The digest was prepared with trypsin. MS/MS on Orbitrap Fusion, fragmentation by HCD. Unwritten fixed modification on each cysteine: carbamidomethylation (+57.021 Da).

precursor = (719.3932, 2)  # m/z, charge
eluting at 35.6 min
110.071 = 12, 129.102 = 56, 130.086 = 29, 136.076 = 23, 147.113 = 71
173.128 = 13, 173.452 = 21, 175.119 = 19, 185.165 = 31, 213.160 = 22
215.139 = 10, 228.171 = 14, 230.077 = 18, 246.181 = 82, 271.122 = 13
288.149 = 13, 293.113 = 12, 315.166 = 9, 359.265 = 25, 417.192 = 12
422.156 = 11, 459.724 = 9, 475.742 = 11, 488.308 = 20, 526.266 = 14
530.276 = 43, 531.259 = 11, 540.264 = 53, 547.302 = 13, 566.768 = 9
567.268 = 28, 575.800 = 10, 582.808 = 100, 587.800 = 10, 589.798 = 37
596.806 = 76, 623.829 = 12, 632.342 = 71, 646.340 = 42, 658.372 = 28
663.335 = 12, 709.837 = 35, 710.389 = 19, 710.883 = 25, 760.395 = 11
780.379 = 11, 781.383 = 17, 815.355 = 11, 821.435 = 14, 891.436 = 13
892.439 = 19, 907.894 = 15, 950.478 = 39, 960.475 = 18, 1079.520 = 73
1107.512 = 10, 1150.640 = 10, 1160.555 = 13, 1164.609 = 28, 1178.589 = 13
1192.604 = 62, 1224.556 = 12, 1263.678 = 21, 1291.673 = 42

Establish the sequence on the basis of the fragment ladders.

The precursor at m/z 719.3932 with charge 2+ has a neutral mass of 1436.772 Da.

From a start of water plus a proton (19.018), the y ions read from the C-terminal end:
y1 147.113: +128.095 = K
y2 246.181: +99.068 = V
y3 359.265: +113.084 = L/I
y4 488.308: +129.043 = E
y? 1150.640: +662.332 = a gap of unknown composition
MH+ exceeds the last y ion by 287.14, corresponding to a gap that could be M + R, or T + W

Take a proton (1.007) as the start and read the b series from the N-terminus:
b2 288.149: +287.142 = a gap that could be M + R, or T + W
b3 417.192: +129.043 = E
b4 530.276: +113.084 = L/I
b5 658.372: +128.096 = K
b6 821.435: +163.063 = Y
b7 950.478: +129.043 = E
b8 1079.520: +129.042 = E
b9 1192.604: +113.084 = L/I
b10 1291.673: +99.069 = V
MH+ minus water minus the last b ion: 128.10 = K

Putting the steps together: <gap 287.142>ELKYEELVK. This is not a full sequence. Read L as L or I.

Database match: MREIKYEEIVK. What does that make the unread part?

The gap of 287.142 is MR, calculated 287.142.
Whole peptide: calculated 1436.770 Da, measured 1436.772.

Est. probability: 0.99
Ion assignments:
- y1, 147.113
- y2, 246.181
- y3, 359.265
- y4, 488.308
- y9, 1150.640
- b2, 288.149
- b3, 417.192
- b4, 530.276
- b5, 658.372
- b6, 821.435
- b7, 950.478
- b7++, 475.742
- b8, 1079.520
- b8++, 540.264
- b9, 1192.604
- b9++, 596.806
- b10, 1291.673
- b10++, 646.340
- y1-H2O, 129.102
- y1-NH3, 130.086
- y2-H2O, 228.171
- b2-NH3, 271.122
- b8-H2O++, 531.259
- b9-H2O++, 587.800
- a9, 1164.609
- a10, 1263.678
- precursor-H2O++, 710.389
- precursor-NH3++, 710.883
- internal IV-CO, 185.165
- internal IV, 213.160
- internal YE, 293.113
- internal YEE, 422.156
- immonium Y, 136.076